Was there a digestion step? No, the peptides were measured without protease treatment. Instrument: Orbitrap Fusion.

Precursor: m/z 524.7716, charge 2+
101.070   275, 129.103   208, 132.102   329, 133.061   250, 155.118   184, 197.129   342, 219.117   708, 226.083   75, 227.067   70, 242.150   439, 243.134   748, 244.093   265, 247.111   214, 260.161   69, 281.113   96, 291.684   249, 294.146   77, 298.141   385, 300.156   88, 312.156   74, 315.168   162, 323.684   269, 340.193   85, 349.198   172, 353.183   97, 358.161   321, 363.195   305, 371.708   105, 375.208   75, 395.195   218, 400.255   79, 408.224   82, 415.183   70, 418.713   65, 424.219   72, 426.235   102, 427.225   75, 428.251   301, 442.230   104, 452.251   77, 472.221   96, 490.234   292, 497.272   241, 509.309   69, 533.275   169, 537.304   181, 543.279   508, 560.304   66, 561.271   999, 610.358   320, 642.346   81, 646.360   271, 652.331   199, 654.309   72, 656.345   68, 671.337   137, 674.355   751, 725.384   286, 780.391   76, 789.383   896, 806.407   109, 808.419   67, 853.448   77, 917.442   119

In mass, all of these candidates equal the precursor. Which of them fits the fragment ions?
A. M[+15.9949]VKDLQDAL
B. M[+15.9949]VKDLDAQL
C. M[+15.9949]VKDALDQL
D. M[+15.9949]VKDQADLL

Answer: C, M[+15.9949]VKDALDQL.

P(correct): 99%
Labelled peaks: 132.102 is y1+; 260.161 is y2+; 247.111 is b2+; 375.208 is b3+; 490.234 is b4+; 561.271 is b5+; 674.355 is b6+; 789.383 is b7+; 395.195 is b7++; 917.442 is b8+; 242.150 is y2-H2O+; 243.134 is y2-NH3+; 358.161 is y3-NH3+; 426.235 is b4-CH4SO+; 472.221 is b4-H2O+; 497.272 is b5-CH4SO+; 610.358 is b6-CH4SO+; 656.345 is b6-H2O+; 725.384 is b7-CH4SO+; 853.448 is b8-CH4SO+; 219.117 is a2+; 533.275 is a5+; 646.360 is a6+; 244.093 is internal DQ; 300.156 is internal DAL; 315.168 is internal KDA; 415.183 is internal DALD; 428.251 is internal KDAL; 101.070 is Q immonium